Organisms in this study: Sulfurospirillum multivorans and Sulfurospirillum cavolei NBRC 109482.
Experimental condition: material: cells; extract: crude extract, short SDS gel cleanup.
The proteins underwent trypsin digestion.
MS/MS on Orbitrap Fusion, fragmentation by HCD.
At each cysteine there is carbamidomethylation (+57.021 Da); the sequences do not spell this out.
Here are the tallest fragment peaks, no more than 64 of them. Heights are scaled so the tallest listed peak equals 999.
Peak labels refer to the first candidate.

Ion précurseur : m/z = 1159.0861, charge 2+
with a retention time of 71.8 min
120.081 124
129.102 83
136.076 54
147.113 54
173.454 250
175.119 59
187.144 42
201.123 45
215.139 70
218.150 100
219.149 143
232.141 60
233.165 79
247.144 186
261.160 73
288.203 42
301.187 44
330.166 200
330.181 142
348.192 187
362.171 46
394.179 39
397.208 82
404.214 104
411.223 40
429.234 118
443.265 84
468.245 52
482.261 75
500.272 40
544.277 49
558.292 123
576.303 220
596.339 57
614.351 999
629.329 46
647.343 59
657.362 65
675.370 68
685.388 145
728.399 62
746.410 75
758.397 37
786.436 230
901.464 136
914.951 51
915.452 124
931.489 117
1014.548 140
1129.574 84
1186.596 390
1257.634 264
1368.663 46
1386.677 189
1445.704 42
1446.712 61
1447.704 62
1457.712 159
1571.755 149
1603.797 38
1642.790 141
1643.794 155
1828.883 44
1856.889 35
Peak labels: 147.11 is y(1), 218.15 is y(2), 404.21 is y(4), 614.35 is y(6), 685.39 is y(7), 786.44 is y(8), 901.46 is y(9), 1014.55 is y(10), 1129.57 is y(11), 1186.60 is y(12), 1257.63 is y(13), 1386.68 is y(14), 1457.71 is y(15), 1571.76 is y(16), 1642.79 is y(17), 1856.89 is y(19), 247.14 is b(2), 348.19 is b(3), 576.30 is b(5), 675.37 is b(6), 746.41 is b(7), 931.49 is b(9), 129.10 is y(1)-H2O, 201.12 is y(2)-NH3, 330.17 is y(3)-NH3, 500.27 is y(5)-NH3, 596.34 is y(6)-H2O, 1368.66 is y(14)-H2O, 330.18 is b(3)-H2O, 443.27 is b(4)-H2O, 558.29 is b(5)-H2O, 657.36 is b(6)-H2O, 728.40 is b(7)-H2O, 219.15 is a(2), 187.14 is int(TL-CO), 215.14 is int(TL), 397.21 is int(PLGE), 429.23 is int(VTLD), 468.25 is int(PLGEA), 120.08 is imm. F, 1643.79 is y(17) isotope
Plausible peptides:
* FVTLDVANAEAGDLDTAPLGEAK, secure
Modifications: none
Chemical formula: C101H161N25O37
Bond coverage: 19 of 22
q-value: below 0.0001
Source protein: 50S ribosomal protein L3 (SMUL_2703, A0AA86ANU7)
Taxon: Sulfurospirillum multivorans
Stretches of unproven order: F1-V2, P18-L19, G20-E21